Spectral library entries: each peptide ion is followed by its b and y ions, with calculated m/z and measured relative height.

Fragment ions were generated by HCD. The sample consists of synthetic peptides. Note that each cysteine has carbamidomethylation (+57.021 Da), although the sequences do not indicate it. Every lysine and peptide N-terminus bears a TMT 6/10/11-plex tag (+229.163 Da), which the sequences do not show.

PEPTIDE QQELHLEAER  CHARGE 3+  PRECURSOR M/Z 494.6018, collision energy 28
175.119; I=21 [y1]
304.162; I=2 [y2]
309.166; I=2 [y5++]
358.229; I=4 [b1]
375.199; I=13 [y3]
377.696; I=72 [y6++]
433.240; I=100 [b5++]
434.238; I=60 [y7++]
486.287; I=7 [b2]
489.782; I=14 [b6++]
504.241; I=32 [y4]
554.303; I=9 [b7++]
589.822; I=4 [b8++]
615.330; I=31 [b3]
617.325; I=40 [y5]
654.343; I=7 [b9++]
728.414; I=26 [b4]
754.384; I=13 [y6]
867.468; I=2 [y7]

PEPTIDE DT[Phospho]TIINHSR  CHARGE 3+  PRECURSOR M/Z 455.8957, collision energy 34
175.119; I=13 [y1]
200.109; I=13 [y3++]
257.130; I=17 [y4++]
262.151; I=19 [y2]
313.672; I=21 [y5++]
345.197; I=16 [b1]
370.214; I=3 [y6++]
399.210; I=35 [y3]
420.738; I=1 [y7++]
513.253; I=100 [y4]
526.211; I=7 [b2]
626.337; I=57 [y5]
627.259; I=5 [b3]
739.421; I=3 [y6]
740.343; I=8 [b4]
853.427; I=1 [b5]

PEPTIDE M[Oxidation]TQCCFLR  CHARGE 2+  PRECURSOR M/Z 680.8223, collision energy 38
175.119; I=100 [y1]
288.203; I=10 [y2]
377.206; I=8 [b1]
378.170; I=1 [y5++]
435.271; I=10 [y3]
478.253; I=3 [b2]
595.302; I=9 [y4]
606.312; I=28 [b3]
755.333; I=10 [y5]
766.343; I=5 [b4]
883.391; I=66 [y6]
926.373; I=6 [b5]
984.439; I=32 [y7]
1073.442; I=4 [b6]

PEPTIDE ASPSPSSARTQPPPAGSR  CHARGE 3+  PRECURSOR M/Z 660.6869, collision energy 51
175.119; I=48 [y1]
244.135; I=9 [y5++]
262.151; I=6 [y2]
292.661; I=10 [y6++]
301.207; I=53 [b1]
319.172; I=10 [y3]
341.188; I=5 [y7++]
388.239; I=70 [b2]
390.210; I=9 [y4]
487.262; I=35 [y5]
535.793; I=8 [b9++]
572.324; I=100 [b4]
584.315; I=47 [y6]
586.317; I=11 [b10++]
650.346; I=34 [b11++]
681.368; I=86 [y7]
756.409; I=16 [b6]
809.426; I=10 [y8]
843.441; I=10 [b7]
910.474; I=20 [y9]
914.478; I=7 [b8]

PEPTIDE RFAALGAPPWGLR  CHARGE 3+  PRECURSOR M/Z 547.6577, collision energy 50
175.119; I=100 [y1]
193.639; I=41 [b1++]
267.173; I=13 [b2++]
288.203; I=9 [y2]
302.692; I=19 [b3++]
314.682; I=12 [y5++]
338.211; I=26 [b4++]
345.224; I=26 [y3]
363.208; I=2 [y6++]
386.271; I=29 [b1]
394.753; I=16 [b5++]
423.263; I=61 [b6++]
458.782; I=30 [b7++]
507.308; I=6 [b8++]
531.304; I=45 [y4]
533.340; I=10 [b2]
604.377; I=28 [b3]
628.351; I=66 [y12++]
675.414; I=28 [b4]
725.409; I=22 [y6]
788.498; I=12 [b5]
796.446; I=2 [y7]
845.519; I=38 [b6]
853.468; I=11 [y8]
916.557; I=16 [b7]
966.552; I=3 [y9]
1037.589; I=2 [y10]

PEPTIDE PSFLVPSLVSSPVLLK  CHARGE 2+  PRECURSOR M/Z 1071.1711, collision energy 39
376.276; I=49 [y1]
414.255; I=20 [b2]
489.360; I=27 [y2]
561.323; I=56 [b3]
602.444; I=27 [y3]
674.407; I=100 [b4]
701.512; I=1 [y4]
773.476; I=82 [b5]
798.565; I=35 [y5]
870.529; I=1 [b6]
885.597; I=10 [y6]
957.561; I=6 [b7]
972.629; I=13 [y7]
1070.645; I=10 [b8]
1169.713; I=7 [b9]
1184.782; I=2 [y9]
1256.745; I=3 [b10]
1271.814; I=1 [y10]
1343.777; I=4 [b11]
1368.866; I=28 [y11]
1467.935; I=4 [y12]
1539.898; I=2 [b13]
1581.019; I=1 [y13]
1652.982; I=1 [b14]

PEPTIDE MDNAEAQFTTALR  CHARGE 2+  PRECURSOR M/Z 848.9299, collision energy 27
175.119; I=48 [y1]
288.203; I=3 [y2]
359.240; I=6 [y3]
361.211; I=32 [b1]
460.288; I=6 [y4]
476.238; I=100 [b2]
561.336; I=10 [y5]
590.281; I=19 [b3]
661.318; I=23 [b4]
708.404; I=10 [y6]
790.360; I=48 [b5]
836.462; I=10 [y7]
861.397; I=19 [b6]
907.500; I=45 [y8]
989.456; I=29 [b7]
1036.542; I=16 [y9]
1107.579; I=16 [y10]
1136.524; I=13 [b8]
1221.622; I=71 [y11]
1237.572; I=10 [b9]
1336.649; I=29 [y12]
1338.620; I=6 [b10]
1409.657; I=10 [b11]
1522.741; I=16 [b12]

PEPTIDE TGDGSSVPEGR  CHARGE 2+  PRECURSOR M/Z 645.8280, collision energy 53
175.119; I=60 [y1]
232.140; I=100 [y2]
331.218; I=20 [b1]
361.183; I=4 [y3]
388.239; I=12 [b2]
458.236; I=39 [y4]
503.266; I=61 [b3]
557.304; I=8 [y5]
560.288; I=22 [b4]
644.336; I=4 [y6]
647.320; I=37 [b5]
731.368; I=1 [y7]
734.352; I=25 [b6]
788.390; I=23 [y8]
833.420; I=3 [b7]
960.438; I=2 [y10]